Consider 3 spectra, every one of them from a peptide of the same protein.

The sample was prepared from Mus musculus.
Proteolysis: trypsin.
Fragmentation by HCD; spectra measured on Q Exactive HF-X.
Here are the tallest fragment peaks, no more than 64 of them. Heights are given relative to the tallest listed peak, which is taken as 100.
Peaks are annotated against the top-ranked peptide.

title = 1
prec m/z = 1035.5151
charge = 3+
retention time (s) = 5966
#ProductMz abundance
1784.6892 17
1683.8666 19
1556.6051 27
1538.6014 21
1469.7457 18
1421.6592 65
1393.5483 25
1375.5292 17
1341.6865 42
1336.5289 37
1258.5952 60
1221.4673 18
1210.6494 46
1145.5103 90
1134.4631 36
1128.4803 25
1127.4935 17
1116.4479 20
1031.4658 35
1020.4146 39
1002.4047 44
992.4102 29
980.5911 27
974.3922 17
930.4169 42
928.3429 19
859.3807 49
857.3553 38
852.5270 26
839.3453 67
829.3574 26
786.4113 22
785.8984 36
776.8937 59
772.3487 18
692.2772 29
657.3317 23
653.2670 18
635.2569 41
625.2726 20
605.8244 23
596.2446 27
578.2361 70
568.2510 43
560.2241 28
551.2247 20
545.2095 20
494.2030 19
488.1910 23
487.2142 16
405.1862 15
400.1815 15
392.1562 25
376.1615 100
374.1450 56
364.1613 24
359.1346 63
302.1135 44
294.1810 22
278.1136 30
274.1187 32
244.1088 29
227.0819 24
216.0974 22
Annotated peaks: 294.1810 y2 +FK; 657.3317 y5 +SFE; 772.3487 y6 +D; 859.3807 y7 +S; 930.4169 y8 +A; 1031.4658 y9 +T; 1145.5103 y10 +N; 1258.5952 y11 +I; 1421.6592 y12 +Y; 852.5270 b7; 980.5911 b8 +Q; 1210.6494 b10 +DD; 605.8244 b10^2+; 1341.6865 b11 +M; 1469.7457 b12 +Q; 785.8984 b13^2+ +T; 1683.8666 b14 +L; 1127.4935 y10-H2O; 1128.4803 y10-NH3; 776.8937 b13-H2O^2+
Possible identities:
1. IINLREIQDDMQTLYINTASDSFEFK	secure

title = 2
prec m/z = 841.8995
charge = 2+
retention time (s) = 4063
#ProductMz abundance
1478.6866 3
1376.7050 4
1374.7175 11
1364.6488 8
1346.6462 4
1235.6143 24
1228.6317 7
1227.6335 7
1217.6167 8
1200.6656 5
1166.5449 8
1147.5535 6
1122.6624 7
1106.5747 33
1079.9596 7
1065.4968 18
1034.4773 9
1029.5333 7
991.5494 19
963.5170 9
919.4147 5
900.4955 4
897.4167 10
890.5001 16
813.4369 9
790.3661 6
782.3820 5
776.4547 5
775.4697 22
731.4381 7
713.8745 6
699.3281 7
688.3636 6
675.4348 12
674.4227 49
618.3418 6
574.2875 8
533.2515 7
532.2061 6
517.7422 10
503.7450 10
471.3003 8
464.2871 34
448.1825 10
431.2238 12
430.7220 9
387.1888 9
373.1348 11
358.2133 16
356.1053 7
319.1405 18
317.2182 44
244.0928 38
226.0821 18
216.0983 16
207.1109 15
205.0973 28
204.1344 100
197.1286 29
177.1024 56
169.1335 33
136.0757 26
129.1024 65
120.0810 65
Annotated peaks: 204.1344 y2 +GK; 317.2182 y3 +I; 464.2871 y4 +F; 674.4227 y6 +PL; 775.4697 y7 +T; 890.5001 y8 +D; 991.5494 y9 +T; 1106.5747 y10 +D; 1235.6143 y11 +E; 1364.6488 y12 +E; 205.0973 b2 +GF; 319.1405 b3 +N; 448.1825 b4 +E; 129.1024 y1-H2O; 1346.6462 y12-H2O; 177.1024 a2; 216.0983 internal-NE-CO; 226.0821 internal-NE-H2O; 244.0928 internal-NE; 358.2133 internal-PLF; 373.1348 internal-NEE; 471.3003 internal-PLFI; 120.0810 imm. F
Possible identities:
1. GFNEEDTDTPLFIGK	secure

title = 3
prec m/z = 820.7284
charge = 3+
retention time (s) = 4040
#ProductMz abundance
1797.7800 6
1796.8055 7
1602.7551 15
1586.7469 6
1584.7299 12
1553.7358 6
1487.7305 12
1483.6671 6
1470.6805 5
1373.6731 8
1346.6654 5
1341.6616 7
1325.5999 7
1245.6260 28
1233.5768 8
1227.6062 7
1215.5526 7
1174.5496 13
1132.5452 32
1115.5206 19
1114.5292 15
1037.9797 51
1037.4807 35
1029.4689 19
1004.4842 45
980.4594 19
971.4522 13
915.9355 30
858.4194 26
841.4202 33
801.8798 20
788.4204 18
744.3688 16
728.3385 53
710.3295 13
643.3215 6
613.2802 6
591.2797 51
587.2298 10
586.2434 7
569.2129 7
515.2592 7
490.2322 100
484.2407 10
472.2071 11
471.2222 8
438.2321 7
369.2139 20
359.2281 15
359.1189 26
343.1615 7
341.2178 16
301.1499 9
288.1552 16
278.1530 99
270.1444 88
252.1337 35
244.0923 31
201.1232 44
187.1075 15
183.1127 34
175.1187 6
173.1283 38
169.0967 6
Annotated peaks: 278.1530 y2 +MK; 490.2322 y4 +PD; 591.2797 y5 +T; 728.3385 y6 +H; 841.4202 y7 +L; 1004.4842 y8 +Y; 1132.5452 y9 +Q; 1245.6260 y10 +L; 1487.7305 y12 +NQ; 744.3688 y12^2+; 1602.7551 y13 +D; 801.8798 y13^2+; 915.9355 y15^2+ +DL; 980.4594 y16^2+ +E; 1037.4807 y17^2+ +N; 201.1232 b2 +LS; 288.1552 b3 +S; 858.4194 b8; 1215.5526 b11 +DNQ; 710.3295 y6-H2O; 1114.5292 y9-H2O; 1115.5206 y9-NH3; 1227.6062 y10-H2O; 971.4522 y16-H2O^2+; 183.1127 b2-H2O; 270.1444 b3-H2O; 369.2139 b4-H2O; 484.2407 b5-NH3; 613.2802 b6-NH3; 173.1283 a2; 169.0967 internal-SV-H2O; 187.1075 internal-SV; 244.0923 internal-NE; 301.1499 internal-SVN; 343.1615 internal-VNE; 359.1189 internal-NED; 471.2222 internal-LDNQ; 515.2592 internal-YLHT; 1037.9797 y17^2+ M+1
Possible identities:
1. LSSVNEDLDNQLQYLHTPDMK	secure

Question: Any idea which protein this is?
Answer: Structural maintenance of chromosomes flexible hinge domain-containing protein 1 (Smchd1, Q6P5D8).